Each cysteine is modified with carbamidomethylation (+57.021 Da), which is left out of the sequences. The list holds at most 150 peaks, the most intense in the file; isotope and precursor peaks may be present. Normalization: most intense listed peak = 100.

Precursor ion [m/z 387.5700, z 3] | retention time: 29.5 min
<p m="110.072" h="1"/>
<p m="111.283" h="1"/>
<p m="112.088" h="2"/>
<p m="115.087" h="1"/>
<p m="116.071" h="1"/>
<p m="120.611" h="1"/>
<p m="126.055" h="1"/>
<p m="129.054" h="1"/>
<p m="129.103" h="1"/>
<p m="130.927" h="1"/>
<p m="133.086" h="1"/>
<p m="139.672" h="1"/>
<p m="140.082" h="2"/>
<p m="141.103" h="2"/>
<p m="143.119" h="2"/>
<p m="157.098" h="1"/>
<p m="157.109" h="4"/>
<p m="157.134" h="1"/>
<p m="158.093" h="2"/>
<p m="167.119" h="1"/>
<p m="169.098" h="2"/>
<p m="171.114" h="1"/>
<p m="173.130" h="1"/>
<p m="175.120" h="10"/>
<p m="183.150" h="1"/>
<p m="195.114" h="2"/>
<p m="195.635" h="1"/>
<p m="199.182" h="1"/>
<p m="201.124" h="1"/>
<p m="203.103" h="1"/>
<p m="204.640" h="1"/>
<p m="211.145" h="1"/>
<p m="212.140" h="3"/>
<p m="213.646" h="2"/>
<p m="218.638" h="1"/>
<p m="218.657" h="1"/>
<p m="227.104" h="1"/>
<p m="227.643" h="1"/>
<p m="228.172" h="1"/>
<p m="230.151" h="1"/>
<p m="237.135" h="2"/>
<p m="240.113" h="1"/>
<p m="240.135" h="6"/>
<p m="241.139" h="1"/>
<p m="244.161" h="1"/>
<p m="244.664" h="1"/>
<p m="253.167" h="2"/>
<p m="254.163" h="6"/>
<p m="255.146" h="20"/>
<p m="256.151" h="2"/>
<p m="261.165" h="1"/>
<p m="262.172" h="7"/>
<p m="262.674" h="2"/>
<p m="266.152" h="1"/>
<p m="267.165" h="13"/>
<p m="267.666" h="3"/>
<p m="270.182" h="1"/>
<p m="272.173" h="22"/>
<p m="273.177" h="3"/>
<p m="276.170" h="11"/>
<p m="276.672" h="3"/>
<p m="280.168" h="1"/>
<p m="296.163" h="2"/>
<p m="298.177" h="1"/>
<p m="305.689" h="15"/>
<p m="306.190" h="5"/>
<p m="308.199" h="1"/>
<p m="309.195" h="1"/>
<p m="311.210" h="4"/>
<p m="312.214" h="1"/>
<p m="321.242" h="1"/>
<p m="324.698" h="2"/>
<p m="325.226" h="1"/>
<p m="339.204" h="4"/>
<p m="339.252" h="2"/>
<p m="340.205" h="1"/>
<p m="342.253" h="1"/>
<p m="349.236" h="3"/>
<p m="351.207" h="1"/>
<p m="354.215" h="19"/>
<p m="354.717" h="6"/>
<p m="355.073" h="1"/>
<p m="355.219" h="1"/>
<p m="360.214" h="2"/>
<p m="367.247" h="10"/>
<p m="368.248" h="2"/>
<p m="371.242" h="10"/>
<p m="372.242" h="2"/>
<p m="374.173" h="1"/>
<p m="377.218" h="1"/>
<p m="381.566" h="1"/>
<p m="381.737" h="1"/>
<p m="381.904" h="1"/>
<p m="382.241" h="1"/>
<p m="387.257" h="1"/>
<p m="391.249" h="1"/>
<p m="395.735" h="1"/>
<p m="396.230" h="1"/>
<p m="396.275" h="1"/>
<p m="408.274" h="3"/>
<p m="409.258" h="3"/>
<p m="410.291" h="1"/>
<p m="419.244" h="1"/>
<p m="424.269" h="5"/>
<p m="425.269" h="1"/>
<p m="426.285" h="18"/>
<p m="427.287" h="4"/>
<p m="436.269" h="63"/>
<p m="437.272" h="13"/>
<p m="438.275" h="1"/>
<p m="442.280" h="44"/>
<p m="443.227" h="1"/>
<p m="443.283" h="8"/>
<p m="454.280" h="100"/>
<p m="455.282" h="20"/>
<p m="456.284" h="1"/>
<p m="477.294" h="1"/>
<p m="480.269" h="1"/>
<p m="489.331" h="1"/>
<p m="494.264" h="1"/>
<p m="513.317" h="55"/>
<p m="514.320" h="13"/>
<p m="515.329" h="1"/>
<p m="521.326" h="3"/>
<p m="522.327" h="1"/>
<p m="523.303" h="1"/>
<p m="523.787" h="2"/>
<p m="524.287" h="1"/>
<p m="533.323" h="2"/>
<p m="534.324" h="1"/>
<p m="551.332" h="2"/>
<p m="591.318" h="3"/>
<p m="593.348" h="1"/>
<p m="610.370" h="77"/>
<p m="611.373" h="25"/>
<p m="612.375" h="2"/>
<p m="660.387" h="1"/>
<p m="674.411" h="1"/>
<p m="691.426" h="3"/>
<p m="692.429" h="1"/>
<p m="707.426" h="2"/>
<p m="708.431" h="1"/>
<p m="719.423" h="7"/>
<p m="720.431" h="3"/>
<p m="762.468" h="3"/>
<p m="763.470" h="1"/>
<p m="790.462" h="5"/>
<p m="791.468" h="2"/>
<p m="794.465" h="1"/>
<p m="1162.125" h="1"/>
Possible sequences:
  RPLSPPAAVPR (confidence 0.99)
Elemental formula: C52H89N17O13
Error: +4.8 ppm
Matched intensity: 91%
Bond coverage: 9 of 10
Protein match: Nocturnin (NOCT, Q9UK39)
Annotated peaks: 175.120 [y(1) +R], 272.173 [y(2) +P], 371.242 [y(3) +V], 442.280 [y(4) +A], 513.317 [y(5) +A], 610.370 [y(6) +P], 305.689 [y(6)(2+)], 707.426 [y(7) +P], 354.215 [y(7)(2+)], 254.163 [b(2) +RP], 367.247 [b(3) +L], 454.280 [b(4) +S], 227.643 [b(4)(2+)], 551.332 [b(5) +P], 276.170 [b(5)(2+)], 324.698 [b(6)(2+) +P], 719.423 [b(7) +A], 360.214 [b(7)(2+)], 790.462 [b(8) +A], 395.735 [b(8)(2+)], 157.109 [y(1)-18], 158.093 [y(1)-17], 255.146 [y(2)-17], 424.269 [y(4)-18], 593.348 [y(6)-17], 237.135 [b(2)-17], 349.236 [b(3)-18], 436.269 [b(4)-18], 218.638 [b(4)-18(2+)], 533.323 [b(5)-18], 267.165 [b(5)-18(2+)], 351.207 [b(7)-18(2+)], 339.252 [a(3)], 426.285 [a(4)], 691.426 [a(7)], 762.468 [a(8)], 381.566 [precursor-18(3+)], 141.103 [internal-PA-28], 143.119 [internal-AV-28], 167.119 [internal-PP-28], 169.098 [internal-PA], 171.114 [internal-AV], 173.130 [internal-LS-28], 183.150 [internal-PL-28], 195.114 [internal-PP], 201.124 [internal-LS], 211.145 [internal-PL], 240.135 [internal-PAA], 266.152 [internal-PPA], 280.168 [internal-PLS-18], 298.177 [internal-PLS], 339.204 [internal-PAAV], 112.088 [imm(R-17)], 241.139 [internal-PAA 13C], 256.151 [y(2)-17 13C], 267.666 [b(5)-18(2+) 13C], 273.177 [y(2) 13C], 276.672 [b(5)(2+) 13C], 306.190 [y(6)(2+) 13C], 340.205 [internal-PAAV 13C], 354.717 [y(7)(2+) 13C], 355.219 [y(7)(2+) 13C2], 368.248 [b(3) 13C], 372.242 [y(3) 13C], 381.904 [precursor-18(3+) 13C], 382.241 [precursor-18(3+) 13C2], 425.269 [y(4)-18 13C], 427.287 [a(4) 13C], 437.272 [b(4)-18 13C], 438.275 [b(4)-18 13C2], 443.283 [y(4) 13C], 455.282 [b(4) 13C], 456.284 [b(4) 13C2], 514.320 [y(5) 13C], 534.324 [b(5)-18 13C], 611.373 [y(6) 13C], 612.375 [y(6) 13C2], 692.429 [a(7) 13C], 708.431 [y(7) 13C], 720.431 [b(7) 13C], 763.470 [a(8) 13C], 791.468 [b(8) 13C]

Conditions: The sample was taken from Homo sapiens. Cleaved with trypsin. Precursors were fragmented using HCD.